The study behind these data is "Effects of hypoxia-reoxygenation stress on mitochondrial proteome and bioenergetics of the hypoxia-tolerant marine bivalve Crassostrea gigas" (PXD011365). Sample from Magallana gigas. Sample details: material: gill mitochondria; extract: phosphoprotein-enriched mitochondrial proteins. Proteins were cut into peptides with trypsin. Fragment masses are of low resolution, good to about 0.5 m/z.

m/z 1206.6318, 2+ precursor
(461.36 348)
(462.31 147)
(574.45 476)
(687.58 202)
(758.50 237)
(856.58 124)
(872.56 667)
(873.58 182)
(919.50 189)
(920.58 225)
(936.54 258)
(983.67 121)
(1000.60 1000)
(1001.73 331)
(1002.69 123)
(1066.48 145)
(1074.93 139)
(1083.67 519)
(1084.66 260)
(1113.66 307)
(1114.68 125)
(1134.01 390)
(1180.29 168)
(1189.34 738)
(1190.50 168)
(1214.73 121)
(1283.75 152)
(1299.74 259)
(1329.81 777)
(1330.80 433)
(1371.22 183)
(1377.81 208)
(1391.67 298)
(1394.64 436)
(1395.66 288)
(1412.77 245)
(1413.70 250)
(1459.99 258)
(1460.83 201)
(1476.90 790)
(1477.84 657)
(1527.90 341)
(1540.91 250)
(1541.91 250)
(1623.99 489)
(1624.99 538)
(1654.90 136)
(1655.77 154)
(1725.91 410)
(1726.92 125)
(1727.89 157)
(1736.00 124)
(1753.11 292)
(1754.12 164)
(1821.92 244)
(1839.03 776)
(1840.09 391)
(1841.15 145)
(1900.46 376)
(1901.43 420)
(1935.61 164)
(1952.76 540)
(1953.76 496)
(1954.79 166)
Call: DINGIFEFFDTLQNALLTNVK - 90%
Molecular formula: C111H170N26O34 | Theoretical neutral mass: 2411.2373 Da | Precursor error: +4.9 ppm | Explained intensity: 66% | Cleavages seen: 12 of 20 | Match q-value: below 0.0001 | Precursor neutral mass: 2411.249 Da | Stretches of unproven order: D1-F6, T18-K21
Annotated peaks:
* 461.36 = y4
* 462.31 = y4 iso1
* 574.45 = y5
* 687.58 = y6
* 758.50 = y7
* 872.56 = y8
* 873.58 = y8 iso1
* 919.50 = b8-NH3
* 936.54 = b8
* 983.67 = y9-NH3
* 1000.60 = y9
* 1001.73 = y9 iso1
* 1066.48 = b9-NH3
* 1083.67 = b9
* 1084.66 = b9 iso1
* 1113.66 = y10
* 1114.68 = y10 iso1
* 1214.73 = y11
* 1299.74 = b11
* 1329.81 = y12
* 1330.80 = y12 iso1
* 1412.77 = b12
* 1413.70 = b12 iso1
* 1476.90 = y13
* 1477.84 = y13 iso1
* 1540.91 = b13
* 1541.91 = b13 iso1
* 1623.99 = y14
* 1624.99 = y14 iso1
* 1654.90 = b14
* 1655.77 = b14 iso1
* 1725.91 = b15
* 1726.92 = b15 iso1
* 1736.00 = y15-NH3
* 1753.11 = y15
* 1754.12 = y15 iso1
* 1821.92 = b16-NH3
* 1839.03 = b16
* 1840.09 = b16 iso1